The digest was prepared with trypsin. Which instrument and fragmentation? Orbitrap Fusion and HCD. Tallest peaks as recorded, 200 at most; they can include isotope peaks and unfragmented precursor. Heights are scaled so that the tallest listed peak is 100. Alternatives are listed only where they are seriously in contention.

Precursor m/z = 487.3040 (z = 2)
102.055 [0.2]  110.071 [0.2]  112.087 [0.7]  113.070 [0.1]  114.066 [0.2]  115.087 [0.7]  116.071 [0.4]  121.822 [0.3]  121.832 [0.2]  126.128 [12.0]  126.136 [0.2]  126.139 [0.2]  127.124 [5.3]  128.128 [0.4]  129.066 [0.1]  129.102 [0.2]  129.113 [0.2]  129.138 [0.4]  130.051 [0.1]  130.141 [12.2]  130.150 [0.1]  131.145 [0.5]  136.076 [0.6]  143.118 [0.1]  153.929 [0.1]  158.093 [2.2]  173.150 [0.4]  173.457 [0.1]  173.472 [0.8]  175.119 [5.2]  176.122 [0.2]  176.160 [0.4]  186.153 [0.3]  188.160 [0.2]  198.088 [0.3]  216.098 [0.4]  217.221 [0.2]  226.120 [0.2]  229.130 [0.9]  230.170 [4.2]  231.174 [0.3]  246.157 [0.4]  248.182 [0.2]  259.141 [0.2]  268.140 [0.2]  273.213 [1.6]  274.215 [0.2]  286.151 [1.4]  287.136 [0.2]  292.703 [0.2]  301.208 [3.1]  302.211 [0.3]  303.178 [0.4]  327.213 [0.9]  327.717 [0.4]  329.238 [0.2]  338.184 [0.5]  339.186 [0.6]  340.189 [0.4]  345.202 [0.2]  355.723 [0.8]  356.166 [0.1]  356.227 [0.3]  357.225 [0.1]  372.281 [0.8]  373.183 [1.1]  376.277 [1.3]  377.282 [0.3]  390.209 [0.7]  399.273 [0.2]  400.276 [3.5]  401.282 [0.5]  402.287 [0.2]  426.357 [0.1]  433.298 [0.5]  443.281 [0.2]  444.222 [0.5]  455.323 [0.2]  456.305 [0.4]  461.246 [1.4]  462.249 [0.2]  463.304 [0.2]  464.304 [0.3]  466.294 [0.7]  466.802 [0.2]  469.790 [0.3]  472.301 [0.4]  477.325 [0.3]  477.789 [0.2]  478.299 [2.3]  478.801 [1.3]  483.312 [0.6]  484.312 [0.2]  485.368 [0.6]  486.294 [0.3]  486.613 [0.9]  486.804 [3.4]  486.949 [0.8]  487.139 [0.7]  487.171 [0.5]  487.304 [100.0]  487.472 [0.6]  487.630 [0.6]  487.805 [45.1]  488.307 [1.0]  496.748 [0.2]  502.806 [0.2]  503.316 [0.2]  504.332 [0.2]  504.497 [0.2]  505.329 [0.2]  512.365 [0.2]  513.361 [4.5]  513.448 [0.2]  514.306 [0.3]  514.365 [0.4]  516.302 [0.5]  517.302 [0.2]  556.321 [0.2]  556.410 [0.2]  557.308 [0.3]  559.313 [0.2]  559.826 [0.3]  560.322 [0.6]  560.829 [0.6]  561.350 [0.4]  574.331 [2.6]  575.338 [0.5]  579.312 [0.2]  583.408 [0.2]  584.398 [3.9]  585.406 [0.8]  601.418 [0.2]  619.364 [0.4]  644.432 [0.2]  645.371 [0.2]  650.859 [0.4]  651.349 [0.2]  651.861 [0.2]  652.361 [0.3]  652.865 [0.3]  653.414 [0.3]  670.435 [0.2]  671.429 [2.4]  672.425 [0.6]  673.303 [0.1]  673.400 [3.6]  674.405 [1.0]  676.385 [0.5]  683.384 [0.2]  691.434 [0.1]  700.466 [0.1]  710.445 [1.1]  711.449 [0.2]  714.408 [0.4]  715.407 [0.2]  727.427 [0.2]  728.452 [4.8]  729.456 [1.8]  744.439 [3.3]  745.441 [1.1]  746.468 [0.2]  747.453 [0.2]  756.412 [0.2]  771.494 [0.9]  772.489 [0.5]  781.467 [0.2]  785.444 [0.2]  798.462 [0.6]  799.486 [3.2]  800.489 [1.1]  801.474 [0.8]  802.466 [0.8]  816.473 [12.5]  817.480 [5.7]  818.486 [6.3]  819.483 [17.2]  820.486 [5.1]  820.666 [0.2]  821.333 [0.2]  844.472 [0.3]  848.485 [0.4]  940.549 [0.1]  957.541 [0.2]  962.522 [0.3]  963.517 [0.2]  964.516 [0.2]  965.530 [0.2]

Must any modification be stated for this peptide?
Yes, the peptide has a TMT 6/10/11-plex tag on the N-terminus.

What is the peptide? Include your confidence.
[TMT6plex]-AVIASGAR (95%)

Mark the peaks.
112.087 is R-NH3 immonium | 126.128 is reporter | 126.136 is reporter | 127.124 is reporter | 128.128 is reporter | 129.066 is int. GA | 129.113 is R immonium | 129.138 is reporter | 130.141 is reporter | 131.145 is reporter | 158.093 is y1-NH3+ | 175.119 is y1+ | 176.122 is y1+ isotope | 198.088 is int. ASG-H2O | 216.098 is int. ASG | 229.130 is y2-NH3+ | 230.170 is tag ion | 231.174 is tag ion isotope | 246.157 is y2+ | 273.213 is a1+ | 274.215 is a1+ isotope | 286.151 is y3-NH3+ | 287.136 is int. ASGA | 301.208 is b1+ | 302.211 is b1+ isotope | 303.178 is y3+ | 372.281 is a2+ | 373.183 is y4-NH3+ | 390.209 is y4+ | 400.276 is b2+ | 401.282 is b2+ isotope | 402.287 is b2+ 2nd isotope | 444.222 is y5-NH3+ | 461.246 is y5+ | 462.249 is y5+ isotope | 478.299 is p-H2O++ | 478.801 is p-H2O++ isotope | 485.368 is a3+ | 487.304 is p++ | 487.805 is p++ isotope | 488.307 is p++ 2nd isotope | 513.361 is b3+ | 514.365 is b3+ isotope | 556.321 is y6-H2O+ | 557.308 is y6-NH3+ | 574.331 is y6+ | 575.338 is y6+ isotope | 584.398 is b4+ | 585.406 is b4+ isotope | 653.414 is b5-H2O+ | 671.429 is b5+ | 673.400 is y7+ | 674.405 is y7+ isotope | 710.445 is b6-H2O+ | 711.449 is b6-H2O+ isotope | 728.452 is b6+ | 729.456 is b6+ isotope | 771.494 is a7+ | 799.486 is b7+ | 800.489 is b7+ isotope

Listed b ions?
b1, b2, b3, b4, b5, b6 and b7.